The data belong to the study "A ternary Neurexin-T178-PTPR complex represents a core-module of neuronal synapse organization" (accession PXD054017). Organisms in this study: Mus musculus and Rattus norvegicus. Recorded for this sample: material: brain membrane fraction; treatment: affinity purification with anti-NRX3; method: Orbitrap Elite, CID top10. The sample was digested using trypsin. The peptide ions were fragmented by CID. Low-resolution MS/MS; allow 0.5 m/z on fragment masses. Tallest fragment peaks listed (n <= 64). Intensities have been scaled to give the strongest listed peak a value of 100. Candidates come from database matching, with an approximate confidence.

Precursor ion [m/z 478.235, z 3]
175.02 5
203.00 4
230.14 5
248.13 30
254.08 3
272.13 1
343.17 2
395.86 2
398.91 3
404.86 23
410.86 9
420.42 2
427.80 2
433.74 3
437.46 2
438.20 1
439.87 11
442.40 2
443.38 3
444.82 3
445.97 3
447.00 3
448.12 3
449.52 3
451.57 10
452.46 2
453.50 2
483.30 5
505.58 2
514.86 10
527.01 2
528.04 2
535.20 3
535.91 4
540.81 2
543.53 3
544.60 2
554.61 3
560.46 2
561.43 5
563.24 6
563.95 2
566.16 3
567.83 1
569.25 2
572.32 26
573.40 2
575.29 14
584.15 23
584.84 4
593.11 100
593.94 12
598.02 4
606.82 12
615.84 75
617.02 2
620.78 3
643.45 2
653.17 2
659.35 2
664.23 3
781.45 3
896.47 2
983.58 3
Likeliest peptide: DSSN(deam)THSLKVDTK
Confidence: good
Other contenders: none in contention
Chemical formula: C58H97N17O25; Theoretical neutral mass: 1431.6842 Da; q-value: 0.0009; Order taken from the database: S3-N4, T5-V10, T12-K13
Assignments: y2 at 248.13; y9^2 at 514.86; y11^2 at 615.84; y11^3 at 410.86; y12^3 at 439.87; b2 at 203.00; b10^2 at 535.91; b11^2 at 593.11; y2-18 at 230.14; y11-18^2 at 606.82; b11-18^2 at 584.15; a2 at 175.02; b4 or y11-18^3 at 404.86; y10^2 or y5-18 at 572.32